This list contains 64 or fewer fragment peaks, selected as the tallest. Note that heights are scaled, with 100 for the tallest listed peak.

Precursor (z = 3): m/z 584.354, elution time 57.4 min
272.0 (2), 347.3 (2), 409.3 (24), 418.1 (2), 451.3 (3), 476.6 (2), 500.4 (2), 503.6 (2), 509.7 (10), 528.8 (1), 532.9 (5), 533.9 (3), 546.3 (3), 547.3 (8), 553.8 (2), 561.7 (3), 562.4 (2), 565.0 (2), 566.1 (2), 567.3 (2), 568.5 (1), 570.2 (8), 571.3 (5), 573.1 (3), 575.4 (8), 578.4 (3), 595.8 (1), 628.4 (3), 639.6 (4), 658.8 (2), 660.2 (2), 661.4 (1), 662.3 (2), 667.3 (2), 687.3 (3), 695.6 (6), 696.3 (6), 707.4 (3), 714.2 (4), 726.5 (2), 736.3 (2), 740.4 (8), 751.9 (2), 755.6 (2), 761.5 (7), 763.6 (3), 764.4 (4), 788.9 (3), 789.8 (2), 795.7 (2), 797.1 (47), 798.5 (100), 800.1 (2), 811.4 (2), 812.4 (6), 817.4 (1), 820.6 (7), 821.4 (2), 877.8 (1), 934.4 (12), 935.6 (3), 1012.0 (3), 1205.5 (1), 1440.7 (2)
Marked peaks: 409.3 y(4)++; 667.3 y(8)++; 546.3 b(2) +[TMTpro]-LQ; 934.4 b(5) +IC[Carbamidomethyl]D; 740.4 b(7)++ +IK[TMTpro]; 788.9 b(8)++ +P; 935.6 b(5) 13C
Candidate sequences:
1) [TMTpro]-LQIC[Carbamidomethyl]DIK[TMTpro]PR (prob. 90%)
Mods: a TMTpro tag on the N-terminus, carbamidomethylation on C4 and a TMTpro tag on K7
Molecular formula: C65[13C]14H137N17[15N]4O20S
Explained intensity: 15%
Bonds covered: 5 of 8
Source protein: Titin (TTN, Q8WZ42)
Species: Homo sapiens

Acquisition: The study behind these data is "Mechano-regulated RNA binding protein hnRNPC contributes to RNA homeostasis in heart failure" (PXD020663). organism=Homo sapiens. Digestion of the proteins employed trypsin. Spectra from Orbitrap Fusion Lumos, fragmentation method CID. Expect fragment mass errors of up to 0.5 m/z.